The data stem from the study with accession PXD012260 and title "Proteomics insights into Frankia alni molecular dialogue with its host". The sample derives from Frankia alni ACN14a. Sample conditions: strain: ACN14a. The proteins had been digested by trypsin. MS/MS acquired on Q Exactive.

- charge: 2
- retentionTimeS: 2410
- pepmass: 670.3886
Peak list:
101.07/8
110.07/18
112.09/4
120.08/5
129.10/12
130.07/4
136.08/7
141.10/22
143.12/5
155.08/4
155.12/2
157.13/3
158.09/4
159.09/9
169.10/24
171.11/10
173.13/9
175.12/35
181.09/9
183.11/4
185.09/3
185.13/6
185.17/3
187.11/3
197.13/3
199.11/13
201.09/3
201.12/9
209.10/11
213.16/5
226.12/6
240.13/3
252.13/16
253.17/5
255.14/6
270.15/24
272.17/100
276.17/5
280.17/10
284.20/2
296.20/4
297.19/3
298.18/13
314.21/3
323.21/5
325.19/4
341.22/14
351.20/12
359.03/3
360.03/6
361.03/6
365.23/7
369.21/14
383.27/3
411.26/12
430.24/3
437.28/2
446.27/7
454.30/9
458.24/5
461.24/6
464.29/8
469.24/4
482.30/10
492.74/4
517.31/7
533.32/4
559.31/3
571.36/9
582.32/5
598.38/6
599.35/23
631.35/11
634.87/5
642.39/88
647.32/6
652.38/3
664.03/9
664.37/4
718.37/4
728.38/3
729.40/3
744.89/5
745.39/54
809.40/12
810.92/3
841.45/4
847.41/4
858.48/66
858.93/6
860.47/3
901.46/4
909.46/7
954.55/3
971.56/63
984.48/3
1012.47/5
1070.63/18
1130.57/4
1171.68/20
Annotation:
112.09 Imm-R-NH3
141.10 a2
143.12 internal-GI-CO
158.09 y1-NH3
169.10 b2
171.11 internal-GI
173.13 internal-TV-CO
175.12 y1
183.11 internal-TV-H2O
185.17 internal-VL-CO
199.11 internal-PT
201.12 internal-TV
213.16 internal-VL
252.13 b3-H2O
270.15 b3
276.17 y2
280.17 internal-PTV-H2O
296.20 internal-TVL-H2O
298.18 internal-PTV
314.21 internal-TVL
341.22 a4
351.20 b4-H2O
369.21 b4
411.26 internal-PTVL
446.27 y4
454.30 a5
464.29 b5-H2O
482.30 b5
517.31 y5
631.35 y6
634.87 y12++
728.38 y7-NH3
745.39 y7
841.45 y8-NH3
858.48 y8
971.56 y9
1070.63 y10
1171.68 y11
Peptide call: APTVLINNAGITR
Match confidence: 99%
PTMs: none
Chemical formula: C58H102N18O18
Monoisotopic mass: 1338.7619 Da
Share of listed intensity explained: 52%
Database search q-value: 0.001
Protein match: Short chain dehydrogenase (FRAAL3460, Q0RK55)
Position in protein: 83-95
Taxon: Frankia alni